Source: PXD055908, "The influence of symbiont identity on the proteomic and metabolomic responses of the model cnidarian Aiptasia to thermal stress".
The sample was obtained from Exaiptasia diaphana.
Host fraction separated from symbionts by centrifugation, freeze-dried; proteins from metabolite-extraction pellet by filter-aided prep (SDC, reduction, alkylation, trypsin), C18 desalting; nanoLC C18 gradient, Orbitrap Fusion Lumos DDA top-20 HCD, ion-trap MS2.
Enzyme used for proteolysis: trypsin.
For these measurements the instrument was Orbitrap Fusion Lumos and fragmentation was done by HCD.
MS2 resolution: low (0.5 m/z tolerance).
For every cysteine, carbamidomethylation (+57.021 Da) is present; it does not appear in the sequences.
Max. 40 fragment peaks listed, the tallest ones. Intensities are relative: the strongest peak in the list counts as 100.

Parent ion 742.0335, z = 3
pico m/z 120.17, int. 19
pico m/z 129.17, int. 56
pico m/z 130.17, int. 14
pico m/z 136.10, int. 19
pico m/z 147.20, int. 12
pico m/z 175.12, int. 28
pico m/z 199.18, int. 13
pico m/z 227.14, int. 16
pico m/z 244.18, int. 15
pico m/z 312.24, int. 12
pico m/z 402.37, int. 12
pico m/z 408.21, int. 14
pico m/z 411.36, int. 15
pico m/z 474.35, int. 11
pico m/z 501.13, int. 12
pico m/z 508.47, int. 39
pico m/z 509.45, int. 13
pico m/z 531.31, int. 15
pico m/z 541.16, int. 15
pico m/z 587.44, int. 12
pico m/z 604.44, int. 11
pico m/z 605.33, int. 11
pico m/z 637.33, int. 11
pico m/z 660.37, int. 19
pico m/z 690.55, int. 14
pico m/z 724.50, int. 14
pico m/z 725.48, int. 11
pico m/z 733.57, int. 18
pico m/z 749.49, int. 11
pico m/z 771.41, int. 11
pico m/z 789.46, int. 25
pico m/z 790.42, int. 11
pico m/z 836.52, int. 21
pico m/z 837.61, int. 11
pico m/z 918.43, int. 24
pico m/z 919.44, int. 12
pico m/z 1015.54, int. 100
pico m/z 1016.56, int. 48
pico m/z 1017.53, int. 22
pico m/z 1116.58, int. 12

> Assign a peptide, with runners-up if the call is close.
KTFNIKNDFTPEEEEQVR - 0.99

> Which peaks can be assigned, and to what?
120.17 imm. F, 175.12 y1, 402.37 y3, 474.35 b4-NH3, 508.47 y8^2+, 531.31 y4, 541.16 y13^3+, 587.44 b5-NH3, 604.44 b5, 605.33 b10^2+, 660.37 y5, 771.41 y6-H2O, 789.46 y6, 790.42 y6 isotope, 918.43 y7, 919.44 y7 isotope, 1015.54 y8, 1016.56 y8 isotope, 1116.58 y9

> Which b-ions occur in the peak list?
b5 and b10.